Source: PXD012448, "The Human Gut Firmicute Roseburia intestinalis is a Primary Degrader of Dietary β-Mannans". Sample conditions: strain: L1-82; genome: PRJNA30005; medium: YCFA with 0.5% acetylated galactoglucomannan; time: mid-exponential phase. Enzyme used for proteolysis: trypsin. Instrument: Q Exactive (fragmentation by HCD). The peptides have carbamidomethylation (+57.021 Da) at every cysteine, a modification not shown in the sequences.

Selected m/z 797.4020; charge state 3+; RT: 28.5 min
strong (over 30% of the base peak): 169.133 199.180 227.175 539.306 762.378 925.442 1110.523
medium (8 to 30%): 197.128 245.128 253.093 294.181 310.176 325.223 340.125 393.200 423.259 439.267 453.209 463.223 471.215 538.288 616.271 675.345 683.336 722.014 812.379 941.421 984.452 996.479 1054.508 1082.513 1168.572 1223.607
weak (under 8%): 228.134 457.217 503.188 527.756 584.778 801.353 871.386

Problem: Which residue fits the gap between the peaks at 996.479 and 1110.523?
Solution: With a residue mass of 114.043, asparagine (N) matches the gap of 114.044.

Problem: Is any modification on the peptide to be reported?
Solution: No modification to report.

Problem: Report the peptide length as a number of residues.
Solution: Residues: 20.

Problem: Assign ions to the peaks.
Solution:
y2 +YK: 310.176
y3 +L: 423.259
y4 +D: 538.288
y5 +H: 675.345
y6 +S: 762.378
y7 +Y: 925.442
y7++: 463.223
y8 +A: 996.479
y9 +N: 1110.523
y10 +L: 1223.607
y18++: 1082.513
y18+++: 722.014
b2 +IL: 227.175
a2: 199.180
PV-CO internal: 169.133
PV internal: 197.128
LN internal: 228.134
HD internal: 253.093
PVK internal: 325.223
SHD internal: 340.125
PVKN internal: 439.267
SHDL internal: 453.209
YSHD internal: 503.188
PVKNED internal: 683.336

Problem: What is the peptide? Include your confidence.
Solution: ILPVKNEDEELNAYSHDLYK (confidence 0.99)